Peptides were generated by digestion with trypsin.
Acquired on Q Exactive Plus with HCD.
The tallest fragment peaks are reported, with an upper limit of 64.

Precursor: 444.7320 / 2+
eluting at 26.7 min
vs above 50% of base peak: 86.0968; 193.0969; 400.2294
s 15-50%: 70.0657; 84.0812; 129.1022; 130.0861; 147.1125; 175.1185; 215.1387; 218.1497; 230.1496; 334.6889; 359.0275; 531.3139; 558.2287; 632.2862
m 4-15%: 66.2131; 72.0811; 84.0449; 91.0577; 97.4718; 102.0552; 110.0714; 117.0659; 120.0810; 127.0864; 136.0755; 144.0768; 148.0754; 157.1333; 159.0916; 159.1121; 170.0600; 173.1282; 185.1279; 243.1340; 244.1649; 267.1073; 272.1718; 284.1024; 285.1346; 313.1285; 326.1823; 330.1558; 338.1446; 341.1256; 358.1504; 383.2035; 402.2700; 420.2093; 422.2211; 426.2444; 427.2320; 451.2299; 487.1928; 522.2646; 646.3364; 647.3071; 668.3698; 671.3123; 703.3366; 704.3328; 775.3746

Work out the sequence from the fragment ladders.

For the precursor at m/z 444.7320 in charge state 2+, the neutral mass is 887.449 Da.

Reading from the C-terminal end, the y series starts at water plus a proton (19.018):
y1 147.1125: +128.0947 = K
y2 218.1497: +71.0372 = A
y4 402.2700: +184.1203 = a gap that may be A + L/I (this step gives no order)
y5 531.3139: +129.0439 = E
y6 668.3698: +137.0559 = H
The last y ion falls 220.09 short of MH+, which corresponds to Y with the terminal +57.02

b series, reading in from the N-terminus, initial value a proton (1.007):
b 358.1504: +357.1431 = residues not identified by this step
b 487.1928: +129.0424 = E
b 558.2287: +71.0359 = A
b 671.3123: +113.0836 = L/I
Subtracting water and the last b ion from MH+: 199.13 = a gap that may be A + K (this step gives no order)

Result: (cam)-YHEALAK, 887.450 Da (calculated). These steps cannot tell L from I.

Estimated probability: 85%
Annotated peaks: immonium E-H2O at 84.04, immonium K-NH3 at 84.08, immonium L/I at 86.10, immonium E at 102.06, immonium H at 110.07, y1-H2O+ at 129.10, y1-NH3+ at 130.09, immonium Y at 136.08, y1+ at 147.11, a1+ at 193.10, y2+ at 218.15, a2+ at 330.16, y6++ at 334.69, int HEA at 338.14, b2+ at 358.15, y4+ at 402.27, int HEAL at 451.23, b3+ at 487.19, y5+ at 531.31, b4+ at 558.23, y6+ at 668.37, b5+ at 671.31